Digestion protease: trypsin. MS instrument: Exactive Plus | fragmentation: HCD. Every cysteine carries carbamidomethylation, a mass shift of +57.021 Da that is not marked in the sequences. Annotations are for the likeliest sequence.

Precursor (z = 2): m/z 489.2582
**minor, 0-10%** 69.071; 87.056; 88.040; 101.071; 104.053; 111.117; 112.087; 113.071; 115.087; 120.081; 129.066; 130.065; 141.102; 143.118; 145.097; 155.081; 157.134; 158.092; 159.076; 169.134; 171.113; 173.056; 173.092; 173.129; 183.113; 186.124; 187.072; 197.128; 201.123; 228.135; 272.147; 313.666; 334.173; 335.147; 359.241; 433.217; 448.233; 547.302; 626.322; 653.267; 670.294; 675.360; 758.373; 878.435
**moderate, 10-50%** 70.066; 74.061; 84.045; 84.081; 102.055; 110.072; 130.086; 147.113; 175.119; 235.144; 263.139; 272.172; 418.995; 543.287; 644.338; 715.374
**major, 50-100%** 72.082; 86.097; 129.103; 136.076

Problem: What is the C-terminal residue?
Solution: R, that is, arginine.

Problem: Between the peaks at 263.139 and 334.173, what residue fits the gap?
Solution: For a gap of 71.034, the match is alanine (A), with residue mass 71.037.

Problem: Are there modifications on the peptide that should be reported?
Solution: Negative.

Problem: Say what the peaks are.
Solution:
* 175.119 = y1 +R
* 543.287 = y5
* 272.147 = y5(2+)
* 644.338 = y6 +T
* 715.374 = y7 +A
* 878.435 = y8 +Y
* 263.139 = b2 +VY
* 334.173 = b3 +A
* 158.092 = y1-17
* 626.322 = y6-18
* 313.666 = y6-18(2+)
* 235.144 = a2
* 145.097 = int(AT-28)
* 155.081 = int(AT-18)
* 173.092 = int(AT)
* 70.066 = immonium P
* 72.082 = immonium V
* 74.061 = immonium T
* 84.045 = immonium E-18
* 102.055 = immonium E
* 112.087 = immonium R-17
* 136.076 = immonium Y

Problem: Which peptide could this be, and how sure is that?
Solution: VYATPEAAR
Certainty: very high, 99%
Other contenders: none close